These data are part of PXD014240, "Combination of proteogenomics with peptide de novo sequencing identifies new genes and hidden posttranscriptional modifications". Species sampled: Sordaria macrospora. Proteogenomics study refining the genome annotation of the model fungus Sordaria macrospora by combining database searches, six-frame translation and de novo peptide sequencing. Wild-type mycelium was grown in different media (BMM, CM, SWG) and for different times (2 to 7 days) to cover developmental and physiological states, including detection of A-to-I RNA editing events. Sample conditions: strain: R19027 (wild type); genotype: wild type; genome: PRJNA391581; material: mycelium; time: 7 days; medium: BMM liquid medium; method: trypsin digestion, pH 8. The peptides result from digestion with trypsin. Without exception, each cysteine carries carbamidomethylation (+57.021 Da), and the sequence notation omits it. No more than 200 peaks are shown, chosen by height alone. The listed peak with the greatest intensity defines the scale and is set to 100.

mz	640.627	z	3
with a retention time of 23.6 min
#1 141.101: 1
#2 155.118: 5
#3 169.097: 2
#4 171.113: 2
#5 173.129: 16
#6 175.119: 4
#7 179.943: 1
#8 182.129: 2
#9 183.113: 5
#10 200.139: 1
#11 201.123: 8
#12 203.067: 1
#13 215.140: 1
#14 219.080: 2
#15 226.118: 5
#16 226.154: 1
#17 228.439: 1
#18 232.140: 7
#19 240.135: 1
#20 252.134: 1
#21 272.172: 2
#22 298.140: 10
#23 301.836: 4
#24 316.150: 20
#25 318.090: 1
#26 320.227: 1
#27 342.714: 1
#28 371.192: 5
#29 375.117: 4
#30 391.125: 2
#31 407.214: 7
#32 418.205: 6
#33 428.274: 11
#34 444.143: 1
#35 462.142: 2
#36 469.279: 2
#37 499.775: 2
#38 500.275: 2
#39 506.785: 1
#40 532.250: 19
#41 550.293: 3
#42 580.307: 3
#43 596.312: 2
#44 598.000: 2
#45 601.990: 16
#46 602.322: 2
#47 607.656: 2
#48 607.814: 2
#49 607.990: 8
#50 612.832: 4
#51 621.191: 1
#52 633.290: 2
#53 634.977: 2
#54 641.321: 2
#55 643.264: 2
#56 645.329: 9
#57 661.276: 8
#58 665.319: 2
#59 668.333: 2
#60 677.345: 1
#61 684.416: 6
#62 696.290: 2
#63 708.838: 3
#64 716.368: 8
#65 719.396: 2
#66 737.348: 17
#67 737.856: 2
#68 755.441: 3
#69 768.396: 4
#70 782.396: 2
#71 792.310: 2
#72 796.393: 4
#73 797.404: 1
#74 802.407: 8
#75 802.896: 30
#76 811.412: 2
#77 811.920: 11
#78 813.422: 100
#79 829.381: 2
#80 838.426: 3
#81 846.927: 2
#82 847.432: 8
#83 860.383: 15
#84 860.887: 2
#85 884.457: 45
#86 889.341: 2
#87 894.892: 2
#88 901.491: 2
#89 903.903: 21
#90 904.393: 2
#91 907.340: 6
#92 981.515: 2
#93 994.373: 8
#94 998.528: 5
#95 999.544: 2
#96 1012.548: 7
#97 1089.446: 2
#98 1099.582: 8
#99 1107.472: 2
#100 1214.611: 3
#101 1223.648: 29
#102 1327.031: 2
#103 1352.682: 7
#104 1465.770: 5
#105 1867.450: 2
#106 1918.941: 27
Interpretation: LSDMGSDDSKAPAINGEGR 0.90
PTMs: none
Theoretical neutral mass: 1918.8691 Da
Cleavages seen: 17 of 18
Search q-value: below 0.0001
Species: Sordaria macrospora
Identified fragments: 141.10 = internal-AP-CO | 169.10 = internal-AP | 173.13 = a2+ | 175.12 = y1+ | 183.11 = b2-H2O+ | 200.14 = internal-KA | 201.12 = b2+ | 203.07 = internal-SD | 232.14 = y2+ | 240.14 = internal-APA | 298.14 = b3-H2O+ | 316.15 = b3+ | 318.09 = internal-SDD | 375.12 = internal-GSDD | 391.13 = internal-SDMG | 407.21 = y8++ | 418.21 = y4+ | 506.79 = y10++ | 532.25 = y5+ | 550.29 = y11++ | 607.81 = y12++ | 645.33 = y6+ | 665.32 = y13++ | 708.84 = y14++ | 716.37 = y7+ | 737.35 = y15++ | 737.86 = y15++ 13C | 796.39 = y8-NH3+ | 813.42 = y8+ | 860.38 = y17++ | 860.89 = y17++ 13C | 884.46 = y9+ | 894.89 = y18-H2O++ | 903.90 = y18++ | 1012.55 = y10+ | 1089.45 = b11-H2O+ | 1099.58 = y11+ | 1107.47 = b11+ | 1214.61 = y12+